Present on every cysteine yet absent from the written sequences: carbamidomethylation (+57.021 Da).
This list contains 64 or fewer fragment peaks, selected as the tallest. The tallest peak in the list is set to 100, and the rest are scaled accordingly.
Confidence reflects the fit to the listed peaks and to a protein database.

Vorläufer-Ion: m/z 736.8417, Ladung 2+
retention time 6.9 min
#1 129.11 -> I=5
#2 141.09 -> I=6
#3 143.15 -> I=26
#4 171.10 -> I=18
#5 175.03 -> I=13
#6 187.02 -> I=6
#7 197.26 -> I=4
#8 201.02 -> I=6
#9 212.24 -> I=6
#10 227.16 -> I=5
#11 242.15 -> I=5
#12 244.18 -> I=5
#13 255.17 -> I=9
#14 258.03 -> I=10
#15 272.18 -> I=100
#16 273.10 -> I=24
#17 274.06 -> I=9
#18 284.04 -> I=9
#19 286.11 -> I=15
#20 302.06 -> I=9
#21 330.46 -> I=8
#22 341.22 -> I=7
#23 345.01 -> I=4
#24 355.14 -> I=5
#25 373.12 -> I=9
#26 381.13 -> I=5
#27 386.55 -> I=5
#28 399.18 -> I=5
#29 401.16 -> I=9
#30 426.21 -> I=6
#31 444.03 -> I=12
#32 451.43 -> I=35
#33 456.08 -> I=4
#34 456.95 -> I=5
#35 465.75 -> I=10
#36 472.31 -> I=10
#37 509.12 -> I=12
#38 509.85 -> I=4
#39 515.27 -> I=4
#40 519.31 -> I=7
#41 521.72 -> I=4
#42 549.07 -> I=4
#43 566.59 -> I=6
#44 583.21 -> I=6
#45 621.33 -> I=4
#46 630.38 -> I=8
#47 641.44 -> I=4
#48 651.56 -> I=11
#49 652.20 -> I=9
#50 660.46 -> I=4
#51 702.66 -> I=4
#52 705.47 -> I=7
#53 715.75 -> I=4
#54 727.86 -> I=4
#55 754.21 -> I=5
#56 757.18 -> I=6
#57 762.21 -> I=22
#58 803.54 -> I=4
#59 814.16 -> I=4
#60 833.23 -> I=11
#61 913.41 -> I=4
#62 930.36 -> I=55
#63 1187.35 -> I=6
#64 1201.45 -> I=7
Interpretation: VADGEAPAGGEWASR - near certain
Molecular formula: C62H93N19O23
Intensity explained: 37%
Bonds covered: 8 of 14
Matched peaks: y9 at 930.36 | a2 at 143.15 | y7 at 762.21 | b2 at 171.10 | b3 at 286.11 | y1 at 175.03 | a5 at 444.03 | y8 at 833.23 | y13²⁺ at 651.56 | a3 at 258.03 | b5 at 472.31 | y9²⁺ at 465.75 | y4 at 519.31 | y12 at 1187.35 | y2-H2O at 244.18 | prec-H2O²⁺ at 727.86 | a6 at 515.27 | y9-NH3 at 913.41

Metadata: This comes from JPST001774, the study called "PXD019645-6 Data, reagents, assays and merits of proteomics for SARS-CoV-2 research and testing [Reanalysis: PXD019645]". Cleavage enzyme: trypsin. Instrument: Orbitrap Fusion Lumos. Expect fragment mass errors of up to 0.5 m/z.